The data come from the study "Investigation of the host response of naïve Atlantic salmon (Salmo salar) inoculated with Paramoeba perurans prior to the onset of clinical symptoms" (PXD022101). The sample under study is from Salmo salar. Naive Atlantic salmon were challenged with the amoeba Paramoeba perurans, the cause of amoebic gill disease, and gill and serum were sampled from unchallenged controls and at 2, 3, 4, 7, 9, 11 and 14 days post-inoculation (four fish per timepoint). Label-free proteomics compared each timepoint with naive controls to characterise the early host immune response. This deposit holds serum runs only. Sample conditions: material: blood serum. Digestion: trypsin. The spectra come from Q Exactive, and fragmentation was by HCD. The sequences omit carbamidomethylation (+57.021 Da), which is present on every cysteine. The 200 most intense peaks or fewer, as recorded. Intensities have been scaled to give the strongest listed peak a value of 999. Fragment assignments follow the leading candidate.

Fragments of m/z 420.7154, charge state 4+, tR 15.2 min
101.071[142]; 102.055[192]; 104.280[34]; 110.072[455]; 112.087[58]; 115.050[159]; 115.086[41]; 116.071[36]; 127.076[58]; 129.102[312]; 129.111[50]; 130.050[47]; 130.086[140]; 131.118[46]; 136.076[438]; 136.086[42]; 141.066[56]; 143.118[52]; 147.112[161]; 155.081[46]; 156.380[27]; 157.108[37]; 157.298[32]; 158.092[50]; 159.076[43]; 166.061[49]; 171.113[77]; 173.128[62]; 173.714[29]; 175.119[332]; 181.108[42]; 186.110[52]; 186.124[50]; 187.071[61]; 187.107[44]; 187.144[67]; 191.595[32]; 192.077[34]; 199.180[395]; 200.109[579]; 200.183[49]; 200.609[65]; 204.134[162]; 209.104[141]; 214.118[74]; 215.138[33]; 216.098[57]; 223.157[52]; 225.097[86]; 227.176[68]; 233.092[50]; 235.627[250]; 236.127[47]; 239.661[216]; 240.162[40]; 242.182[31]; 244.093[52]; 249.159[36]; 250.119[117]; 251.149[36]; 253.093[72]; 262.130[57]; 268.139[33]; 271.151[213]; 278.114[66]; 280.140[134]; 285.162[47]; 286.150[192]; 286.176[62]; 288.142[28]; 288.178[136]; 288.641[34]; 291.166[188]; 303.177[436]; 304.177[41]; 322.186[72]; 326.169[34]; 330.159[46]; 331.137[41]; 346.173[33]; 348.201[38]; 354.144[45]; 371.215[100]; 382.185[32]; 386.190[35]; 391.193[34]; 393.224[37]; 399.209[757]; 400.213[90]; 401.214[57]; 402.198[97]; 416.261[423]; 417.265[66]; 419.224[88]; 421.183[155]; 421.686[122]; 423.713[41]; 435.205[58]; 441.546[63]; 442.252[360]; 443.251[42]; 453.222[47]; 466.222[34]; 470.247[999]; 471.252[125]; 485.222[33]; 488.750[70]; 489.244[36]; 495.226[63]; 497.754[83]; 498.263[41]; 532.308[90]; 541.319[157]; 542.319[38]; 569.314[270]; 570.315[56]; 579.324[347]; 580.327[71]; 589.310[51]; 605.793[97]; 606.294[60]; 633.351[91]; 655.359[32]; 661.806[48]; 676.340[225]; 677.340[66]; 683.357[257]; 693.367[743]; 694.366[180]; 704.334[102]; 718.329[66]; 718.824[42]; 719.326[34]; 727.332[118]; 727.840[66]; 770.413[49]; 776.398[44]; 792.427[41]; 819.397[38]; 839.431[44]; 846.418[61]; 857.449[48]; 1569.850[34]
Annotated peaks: 101.071 imm Q, 102.055 imm E, 110.072 imm H, 129.102 y1-H2O, 130.086 y1-NH3, 147.112 y1, 186.124 y2-H2O, 187.107 y2-NH3, 199.180 a2, 200.183 a2 iso1, 204.134 y2, 227.176 b2, 291.166 y3, 401.214 y4-H2O, 402.198 y4-NH3, 466.222 y13+++, 485.222 y14+++, 488.750 y9-H2O++, 489.244 y9-NH3++, 497.754 y9++, 532.308 y5, 605.793 y11++, 606.294 y11++ iso1, 633.351 y6, 661.806 y12-NH3++, 718.329 y14-H2O++, 727.332 y14++, 727.840 y14++ iso1, 770.413 y7, 839.431 y8-H2O, 857.449 y8
Top hit: LLGGETDHSHTLQSGK (99%)
Mods: none
Formula: C70H114N22O26
Theoretical neutral mass: 1678.8275 Da
Mass error: +3.0 ppm
Explained intensity: 22%
Cleavages seen: 11 of 15
Source protein: Fetuin B (fetub, A0A1S3KK24)
Protein's organism: Salmo salar
Stretches of unproven order: G4-E5, T6-D7, L12-Q13